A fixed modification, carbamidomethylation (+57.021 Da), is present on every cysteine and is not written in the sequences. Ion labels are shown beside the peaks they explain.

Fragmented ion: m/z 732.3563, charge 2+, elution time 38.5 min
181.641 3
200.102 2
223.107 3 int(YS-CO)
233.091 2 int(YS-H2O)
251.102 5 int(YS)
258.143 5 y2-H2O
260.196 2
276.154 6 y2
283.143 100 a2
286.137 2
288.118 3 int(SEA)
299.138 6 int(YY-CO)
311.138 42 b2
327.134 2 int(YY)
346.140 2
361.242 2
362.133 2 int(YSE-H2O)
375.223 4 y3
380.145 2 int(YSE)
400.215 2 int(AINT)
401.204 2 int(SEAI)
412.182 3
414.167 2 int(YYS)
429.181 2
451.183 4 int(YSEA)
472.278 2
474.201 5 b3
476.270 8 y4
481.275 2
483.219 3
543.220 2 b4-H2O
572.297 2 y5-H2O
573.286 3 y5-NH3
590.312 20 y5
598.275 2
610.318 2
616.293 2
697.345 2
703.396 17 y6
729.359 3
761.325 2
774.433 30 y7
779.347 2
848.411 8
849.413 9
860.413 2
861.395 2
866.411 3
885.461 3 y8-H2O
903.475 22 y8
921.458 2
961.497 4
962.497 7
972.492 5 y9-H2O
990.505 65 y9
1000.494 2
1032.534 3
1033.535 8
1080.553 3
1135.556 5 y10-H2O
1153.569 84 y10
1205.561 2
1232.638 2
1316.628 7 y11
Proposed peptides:
* FYYSEAINTVEK (confidence 99%)
Chemical formula: C68H98N14O22
Monoisotopic mass: 1462.6980 Da
Precursor mass error: +0.0 ppm
Explained intensity: 83%
Bond coverage: 10 of 11
From protein: Uncharacterized glycosyl hydrolase YBR056W (YBR056W, P38081)
Observed mass: 1462.698 Da
Order not fixed by the main ion series: E11-K12

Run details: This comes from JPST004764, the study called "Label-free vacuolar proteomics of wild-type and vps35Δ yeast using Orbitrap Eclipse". Species sampled: Saccharomyces cerevisiae. Experimental condition: strain: BY4741; material: isolated vacuoles; genotype: vps35 deletion; time: stationary phase. Protease used: trypsin. Measured on Orbitrap Eclipse (HCD).